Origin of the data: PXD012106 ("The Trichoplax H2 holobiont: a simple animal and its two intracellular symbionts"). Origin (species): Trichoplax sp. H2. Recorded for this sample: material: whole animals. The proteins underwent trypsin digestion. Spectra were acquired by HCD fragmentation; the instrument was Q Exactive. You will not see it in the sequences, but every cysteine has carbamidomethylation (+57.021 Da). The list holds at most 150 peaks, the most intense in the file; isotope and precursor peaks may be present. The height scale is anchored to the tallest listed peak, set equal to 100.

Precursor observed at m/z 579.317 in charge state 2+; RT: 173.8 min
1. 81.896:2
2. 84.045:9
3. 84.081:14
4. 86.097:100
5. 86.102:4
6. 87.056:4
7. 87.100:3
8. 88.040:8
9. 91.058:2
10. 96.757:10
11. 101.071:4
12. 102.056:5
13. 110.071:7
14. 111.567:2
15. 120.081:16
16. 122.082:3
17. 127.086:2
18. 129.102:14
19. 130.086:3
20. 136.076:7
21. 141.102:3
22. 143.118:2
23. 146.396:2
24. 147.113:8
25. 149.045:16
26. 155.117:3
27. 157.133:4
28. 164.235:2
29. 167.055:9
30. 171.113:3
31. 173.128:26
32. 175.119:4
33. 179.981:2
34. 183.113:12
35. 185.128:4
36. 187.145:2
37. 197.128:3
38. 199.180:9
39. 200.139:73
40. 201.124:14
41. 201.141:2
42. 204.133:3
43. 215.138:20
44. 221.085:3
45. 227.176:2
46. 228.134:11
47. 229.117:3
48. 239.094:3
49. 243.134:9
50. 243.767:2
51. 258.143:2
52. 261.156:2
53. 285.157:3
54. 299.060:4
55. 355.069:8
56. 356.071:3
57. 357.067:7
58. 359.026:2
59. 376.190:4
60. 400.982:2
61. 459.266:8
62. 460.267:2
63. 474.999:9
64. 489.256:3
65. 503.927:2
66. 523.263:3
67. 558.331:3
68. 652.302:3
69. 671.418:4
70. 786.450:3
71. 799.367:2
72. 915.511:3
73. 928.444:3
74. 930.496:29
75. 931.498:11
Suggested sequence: NIGSDLVGLNR (0.99)
Modifications: none; Elemental formula: C48H84N16O17; Theoretical neutral mass: 1156.6200 Da; Protein match: Isopropylmalate dehydrogenase-like domain-containing protein (TRIADDRAFT_63943, B3RY01); Position in protein: 341-351; Stretches of unproven order: N1-I2, G8-N10
Ions assigned: {"175.119": "y1", "459.266": "y4", "558.331": "y5", "671.418": "y6", "786.450": "y7", "930.496": "y9", "228.134": "b2", "285.157": "b3", "87.056": "a1", "200.139": "a2", "143.118": "internal IG-CO", "171.113": "internal IG", "229.117": "internal DL", "86.097": "Imm-L/I", "88.040": "Imm-D", "87.100": "Imm-L/I iso1", "201.141": "a2 iso1", "460.267": "y4 iso1", "931.498": "y9 iso1"}
Further peaks fit a co-eluting peptide: SLGTFEFGGSR [z=2] - b2 201.124, b3 258.143, y4 376.190, y5 523.263, y6 652.302, y7 799.367